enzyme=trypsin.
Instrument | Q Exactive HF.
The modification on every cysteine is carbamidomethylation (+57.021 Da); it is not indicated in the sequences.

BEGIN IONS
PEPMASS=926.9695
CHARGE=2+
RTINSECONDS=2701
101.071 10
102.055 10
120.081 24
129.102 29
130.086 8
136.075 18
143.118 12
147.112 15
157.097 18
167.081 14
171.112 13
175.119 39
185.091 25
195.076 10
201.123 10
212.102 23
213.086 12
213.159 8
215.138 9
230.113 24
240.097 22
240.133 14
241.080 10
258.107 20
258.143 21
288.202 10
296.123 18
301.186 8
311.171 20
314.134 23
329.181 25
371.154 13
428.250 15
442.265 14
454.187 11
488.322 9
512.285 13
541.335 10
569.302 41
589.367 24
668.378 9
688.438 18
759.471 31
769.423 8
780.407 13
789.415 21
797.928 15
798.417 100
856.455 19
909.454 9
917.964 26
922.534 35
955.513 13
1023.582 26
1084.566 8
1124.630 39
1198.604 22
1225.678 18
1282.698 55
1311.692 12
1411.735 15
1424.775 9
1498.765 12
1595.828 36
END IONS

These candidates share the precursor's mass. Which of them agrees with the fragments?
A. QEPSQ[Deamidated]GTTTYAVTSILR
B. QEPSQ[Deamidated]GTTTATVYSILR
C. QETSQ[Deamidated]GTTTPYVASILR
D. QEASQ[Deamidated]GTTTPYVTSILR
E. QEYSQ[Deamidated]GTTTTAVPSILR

Best fit: A

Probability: 99%
Fragment assignments:
m/z 798.417: y15++
m/z 1282.698: y12+
m/z 1124.630: y10+
m/z 175.119: y1+
m/z 1595.828: y15+
m/z 922.534: y8+
m/z 759.471: y7+
m/z 917.964: p-H2O++
m/z 1023.582: y9+
m/z 185.091: PS internal
m/z 230.113: a2+
m/z 589.367: y5+
m/z 314.134: EPS internal
m/z 240.097: b2-H2O+
m/z 789.415: y15-H2O++
m/z 258.107: b2+
m/z 157.097: PS-CO internal
m/z 1225.678: y11+
m/z 296.123: EPS-H2O internal
m/z 136.075: Y immonium
m/z 688.438: y6+
m/z 1411.735: y13+
m/z 167.081: PS-H2O internal
m/z 171.112: AV internal
m/z 371.154: PSQ[Deamidated]G internal
m/z 1498.765: y14+
m/z 143.118: AV-CO internal
m/z 201.123: VT internal
m/z 101.071: a1+
m/z 288.202: y2+
m/z 241.080: b2-NH3+
m/z 102.055: E immonium
m/z 488.322: y4+